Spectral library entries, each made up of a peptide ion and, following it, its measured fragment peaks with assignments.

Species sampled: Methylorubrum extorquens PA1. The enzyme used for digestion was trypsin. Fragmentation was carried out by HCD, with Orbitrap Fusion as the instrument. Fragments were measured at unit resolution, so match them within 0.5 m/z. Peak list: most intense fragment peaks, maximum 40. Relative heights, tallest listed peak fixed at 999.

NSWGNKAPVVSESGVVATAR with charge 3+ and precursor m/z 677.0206
129.20	188	?
159.15	268	Imm-W
174.09	201	a2+ or y3++
197.16	337	?
202.16	327	b2+
217.06	241	?
303.99	230	?
347.14	284	y3+
357.63	194	?
399.25	214	?
418.25	602	y4+
419.37	277	?
428.36	199	b8++
470.65	181	?
497.22	207	?
504.99	184	?
512.35	239	?
517.31	791	y5+
518.35	405	?
520.32	357	?
529.36	390	y16+++ or y11-H2O++
530.35	171	?
610.85	400	?
633.51	184	?
636.16	229	?
642.75	173	?
667.74	250	?
670.68	361	?
673.40	999	y7+
674.46	343	y7+ 13C
698.53	177	b14-H2O++
758.46	432	b7+
760.45	715	y8+
865.07	198	?
889.58	190	y9+
954.64	309	b9+
976.54	541	y10+
977.56	176	y10+ 13C
1053.59	411	b10+
1075.63	215	y11+
Assignment confidence: almost certain